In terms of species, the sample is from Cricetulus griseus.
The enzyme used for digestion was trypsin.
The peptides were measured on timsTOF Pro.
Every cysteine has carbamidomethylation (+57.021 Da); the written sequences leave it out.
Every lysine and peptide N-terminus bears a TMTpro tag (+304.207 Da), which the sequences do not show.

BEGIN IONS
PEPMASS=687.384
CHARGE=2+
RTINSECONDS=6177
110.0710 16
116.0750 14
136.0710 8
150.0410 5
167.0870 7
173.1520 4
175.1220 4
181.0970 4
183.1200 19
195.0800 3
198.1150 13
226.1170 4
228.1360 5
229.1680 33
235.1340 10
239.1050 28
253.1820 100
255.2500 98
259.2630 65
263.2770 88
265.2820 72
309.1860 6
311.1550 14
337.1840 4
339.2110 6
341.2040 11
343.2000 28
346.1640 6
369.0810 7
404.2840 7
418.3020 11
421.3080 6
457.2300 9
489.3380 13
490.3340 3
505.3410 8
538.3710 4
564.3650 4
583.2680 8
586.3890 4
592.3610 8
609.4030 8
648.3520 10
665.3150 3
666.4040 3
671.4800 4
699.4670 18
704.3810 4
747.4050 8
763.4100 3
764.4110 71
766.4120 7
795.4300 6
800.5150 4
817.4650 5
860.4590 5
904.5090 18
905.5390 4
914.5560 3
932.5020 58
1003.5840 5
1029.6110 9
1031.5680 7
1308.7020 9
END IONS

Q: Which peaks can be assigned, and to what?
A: 343.2000: y3, 404.2840: b1, 592.3610: b3, 764.4110: b5, 932.5020: b7, 1031.5680: b8, 228.1360: y2-18, 564.3650: a3, 904.5090: a7

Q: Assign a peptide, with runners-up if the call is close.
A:
1. VTSGDPAVPQV 95%

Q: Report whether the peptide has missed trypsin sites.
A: None were missed.

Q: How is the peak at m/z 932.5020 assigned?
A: m/z 932.5020 is b7: the first 7 residues (VTSGDPA), charge 1+.

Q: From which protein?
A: Proepiregulin (Ereg, G3IBU3), residues 152 to 162.

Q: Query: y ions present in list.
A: y3.